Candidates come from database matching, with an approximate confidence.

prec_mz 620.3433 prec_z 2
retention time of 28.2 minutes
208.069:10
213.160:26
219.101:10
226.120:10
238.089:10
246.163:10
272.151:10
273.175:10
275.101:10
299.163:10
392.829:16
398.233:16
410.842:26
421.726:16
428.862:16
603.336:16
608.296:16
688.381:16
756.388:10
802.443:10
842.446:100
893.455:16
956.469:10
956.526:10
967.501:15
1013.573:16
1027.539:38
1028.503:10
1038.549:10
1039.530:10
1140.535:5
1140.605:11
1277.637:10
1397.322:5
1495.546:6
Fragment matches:
y6	688.381
y8 +PG	842.446
y8++	421.726
y10 +AN	1027.539
y11 +L	1140.605
b2 +VL	213.160
b4 +AN	398.233
Peptide candidates: {"VLANPGNTQVAR": "fairly high, 90%"}
Chemical formula: C52H90N18O17
Mass error: -0.9 ppm
Intensity explained: 40%
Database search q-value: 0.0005
Precursor neutral mass: 1238.672 Da
Stretches of unproven order: A3-N4, P5-G6, N7-R12

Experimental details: Sample: Oncorhynchus mykiss. Sample conditions: material: posterior intestinal mucosa; treatment: mock exposure (sterile tryptic soya broth); time: 3 days post exposure; extract: FASP tryptic digest. Cleaved with trypsin. Instrument = TripleTOF 5600.